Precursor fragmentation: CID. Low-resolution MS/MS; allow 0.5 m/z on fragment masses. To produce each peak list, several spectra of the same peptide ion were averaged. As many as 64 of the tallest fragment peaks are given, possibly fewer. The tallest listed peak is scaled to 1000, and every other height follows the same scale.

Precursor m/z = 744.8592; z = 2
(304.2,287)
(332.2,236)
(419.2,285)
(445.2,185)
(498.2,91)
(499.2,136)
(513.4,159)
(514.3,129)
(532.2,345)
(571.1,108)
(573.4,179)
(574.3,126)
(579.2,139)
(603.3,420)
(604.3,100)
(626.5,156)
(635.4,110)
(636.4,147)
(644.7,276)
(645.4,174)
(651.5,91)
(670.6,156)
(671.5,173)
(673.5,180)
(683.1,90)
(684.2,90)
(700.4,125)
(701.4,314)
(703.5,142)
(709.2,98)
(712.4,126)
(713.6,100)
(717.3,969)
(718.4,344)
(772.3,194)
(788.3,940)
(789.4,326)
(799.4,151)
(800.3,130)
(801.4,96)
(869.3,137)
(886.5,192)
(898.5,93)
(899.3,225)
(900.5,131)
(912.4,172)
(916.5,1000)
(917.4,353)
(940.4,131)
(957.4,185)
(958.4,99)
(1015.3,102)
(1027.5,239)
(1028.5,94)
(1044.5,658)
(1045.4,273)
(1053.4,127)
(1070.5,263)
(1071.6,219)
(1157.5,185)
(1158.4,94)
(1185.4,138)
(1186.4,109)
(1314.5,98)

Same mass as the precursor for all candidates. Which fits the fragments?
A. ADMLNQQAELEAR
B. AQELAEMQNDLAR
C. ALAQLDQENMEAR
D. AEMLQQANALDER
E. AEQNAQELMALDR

Option D: AEMLQQANALDER.

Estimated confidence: 99%
What each peak is:
419.2 → y3
532.2 → y4
603.3 → y5
717.3 → y6
788.3 → y7
916.5 → y8
1044.5 → y9
1157.5 → y10
332.2 → b3
445.2 → b4
573.4 → b5
701.4 → b6
772.3 → b7
886.5 → b8
957.4 → b9
1070.5 → b10
1185.4 → b11
1314.5 → b12
1027.5 → y9-NH3
684.2 → b6-NH3
869.3 → b8-NH3
940.4 → b9-NH3
1053.4 → b10-NH3
304.2 → y2 or a3
700.4 → y6-NH3 or y12-H2O(2+)
604.3 → y5 iso1
718.4 → y6 iso1
789.4 → y7 iso1
917.4 → y8 iso1
958.4 → b9 iso1
1028.5 → y9-NH3 iso1
1045.4 → y9 iso1
1071.6 → b10 iso1
1158.4 → y10 iso1
1186.4 → b11 iso1